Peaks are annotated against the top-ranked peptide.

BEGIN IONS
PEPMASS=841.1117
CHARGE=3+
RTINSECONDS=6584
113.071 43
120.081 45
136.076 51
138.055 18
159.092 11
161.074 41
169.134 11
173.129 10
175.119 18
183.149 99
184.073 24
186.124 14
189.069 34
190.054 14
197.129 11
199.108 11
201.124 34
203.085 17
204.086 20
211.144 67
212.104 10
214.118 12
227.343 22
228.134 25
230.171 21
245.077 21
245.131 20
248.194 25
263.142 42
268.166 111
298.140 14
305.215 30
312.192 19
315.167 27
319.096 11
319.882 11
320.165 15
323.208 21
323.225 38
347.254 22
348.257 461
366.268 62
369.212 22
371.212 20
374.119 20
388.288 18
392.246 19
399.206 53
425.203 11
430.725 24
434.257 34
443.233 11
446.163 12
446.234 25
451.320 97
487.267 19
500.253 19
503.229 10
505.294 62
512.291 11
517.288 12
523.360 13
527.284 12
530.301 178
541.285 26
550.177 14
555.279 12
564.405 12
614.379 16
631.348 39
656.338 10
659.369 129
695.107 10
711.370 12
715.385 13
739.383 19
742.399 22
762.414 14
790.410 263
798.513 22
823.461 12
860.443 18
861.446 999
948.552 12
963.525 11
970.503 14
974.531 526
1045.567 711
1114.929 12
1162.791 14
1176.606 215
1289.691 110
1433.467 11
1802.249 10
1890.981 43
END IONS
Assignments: 263.142 (y2), 320.165 (y3), 530.301 (y5), 631.348 (y6), 434.257 (b1), 505.294 (b2), 659.369 (b4), 790.410 (b5), 861.446 (b6), 974.531 (b7), 1045.567 (b8), 1176.606 (b9), 1289.691 (b10), 1890.981 (b16), 245.131 (y2-H2O), 762.414 (a5), 161.074 (int(GM-CO)), 173.129 (int(SL-CO)), 183.149 (int(PL-CO)), 186.124 (int(NV-CO)), 189.069 (int(GM)), 199.108 (int(TP)), 201.124 (int(SL)), 203.085 (int(MA)), 211.144 (int(PL)), 214.118 (int(NV)), 228.134 (int(LN)), 268.166 (int(PLG)), 312.192 (int(TPL)), 315.167 (int(SLN)), 369.212 (int(TPLG)), 399.206 (int(PLGM)), 305.215 (cleaved tag)
Peptide: [+304.2071]-EAPGMALAMLMGSLNVTPLGML 99%
Calculated mass: 2520.3149 Da
Share of listed intensity explained: 71%
Backbone bonds with an ion: 13 of 21
Protein match: Gephyrin (Gphn, Q03555)
Residues: 120-141
Taxon: Rattus norvegicus
Specificity: one end was not made by the enzyme

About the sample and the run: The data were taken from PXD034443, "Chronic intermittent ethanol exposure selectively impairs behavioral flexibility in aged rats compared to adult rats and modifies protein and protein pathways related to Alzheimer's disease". Sampled organism(s): Rattus norvegicus. Conditions of this sample: material: hippocampus; time: aged (70 weeks old at start); tmt mix: ethanol gavage and water gavage rats; fraction: 3. Digestion enzyme: trypsin. Spectra from Q Exactive HF.